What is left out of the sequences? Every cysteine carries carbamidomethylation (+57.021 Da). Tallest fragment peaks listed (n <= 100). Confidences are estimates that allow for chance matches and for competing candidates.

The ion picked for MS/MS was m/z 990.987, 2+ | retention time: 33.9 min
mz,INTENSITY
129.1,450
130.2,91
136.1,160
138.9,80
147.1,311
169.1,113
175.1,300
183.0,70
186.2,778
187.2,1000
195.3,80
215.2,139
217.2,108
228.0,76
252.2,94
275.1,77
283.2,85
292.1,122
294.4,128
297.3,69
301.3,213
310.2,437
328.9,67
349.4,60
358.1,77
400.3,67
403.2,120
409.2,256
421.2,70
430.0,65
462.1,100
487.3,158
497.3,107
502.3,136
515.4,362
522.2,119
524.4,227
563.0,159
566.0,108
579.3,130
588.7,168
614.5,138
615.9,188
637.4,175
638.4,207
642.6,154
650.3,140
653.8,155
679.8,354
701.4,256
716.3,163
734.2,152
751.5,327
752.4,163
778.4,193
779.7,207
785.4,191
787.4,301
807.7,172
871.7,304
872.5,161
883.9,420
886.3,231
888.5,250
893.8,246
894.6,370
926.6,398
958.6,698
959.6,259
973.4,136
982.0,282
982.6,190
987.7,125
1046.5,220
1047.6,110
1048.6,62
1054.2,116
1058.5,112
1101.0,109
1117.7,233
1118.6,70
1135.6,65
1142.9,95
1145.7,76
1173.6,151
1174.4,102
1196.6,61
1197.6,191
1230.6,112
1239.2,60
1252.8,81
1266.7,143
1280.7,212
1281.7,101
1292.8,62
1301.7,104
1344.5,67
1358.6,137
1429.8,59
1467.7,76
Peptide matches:
  TIGKDGEYASAHNLDVYK	almost certain
PTMs: none | Share of listed intensity explained: 38% | Backbone bonds with an ion: 13 of 17 | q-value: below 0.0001 | Precursor neutral mass: 1979.959 Da | Stretches of unproven order: T1-I2, G3-K4, G6-E7, S10-A11
Assigned peaks: 147.1 y1, 310.2 y2, 409.2 y3, 524.4 y4, 637.4 y5, 751.5 y6, 888.5 y7, 1046.5 y9, 1117.7 y10, 1280.7 y11, 734.2 y13^2+, 883.9 y16^2+, 215.2 b2, 400.3 b4, 515.4 b5, 701.4 b7, 1230.6 b12, 1344.5 b13, 129.1 y1-H2O, 497.3 b5-H2O, 187.2 a2, 487.3 a5, 1429.8 a14, 982.0 prec-H2O^2+, 136.1 Imm-Y, 752.4 y6 M+1, 1047.6 y9 M+1, 1118.6 y10 M+1, 1281.7 y11 M+1

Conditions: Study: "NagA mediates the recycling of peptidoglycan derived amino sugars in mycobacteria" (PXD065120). Sample: Mycolicibacterium smegmatis. Sample conditions: material: whole cells; medium: Middlebrook 7H9; time: mid-exponential phase (OD600 0.8); genotype: wild type. Digestion: trypsin. Acquisition was done on Orbitrap Fusion. Fragment m/z values are accurate only to about 0.5.